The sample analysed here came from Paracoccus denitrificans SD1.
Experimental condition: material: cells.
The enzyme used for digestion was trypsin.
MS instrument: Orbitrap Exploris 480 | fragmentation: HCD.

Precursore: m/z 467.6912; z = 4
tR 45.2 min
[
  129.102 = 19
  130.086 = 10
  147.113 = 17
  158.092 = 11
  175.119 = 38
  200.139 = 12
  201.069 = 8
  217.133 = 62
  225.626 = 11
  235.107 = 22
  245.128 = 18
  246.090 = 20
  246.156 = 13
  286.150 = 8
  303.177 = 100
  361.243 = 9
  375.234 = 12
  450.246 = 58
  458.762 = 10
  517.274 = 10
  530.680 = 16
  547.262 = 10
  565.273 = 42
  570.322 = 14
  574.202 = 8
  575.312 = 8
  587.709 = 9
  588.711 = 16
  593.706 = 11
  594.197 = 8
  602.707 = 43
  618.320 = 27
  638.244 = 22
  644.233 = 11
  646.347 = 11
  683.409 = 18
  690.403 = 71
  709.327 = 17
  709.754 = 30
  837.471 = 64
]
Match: MNIDASSSTDSGVDFGAR with a calcium ion in place of two protons (+37.947 Da) (unlocalised)
Match confidence: low, 40%
Annotated peaks: y1 175.119; y2 246.156; y3 303.177; y4 450.246; y4²⁺ 225.626; y5 565.273; b2 246.090; y1-NH3 158.092; y3-NH3 286.150; y5-H2O 547.262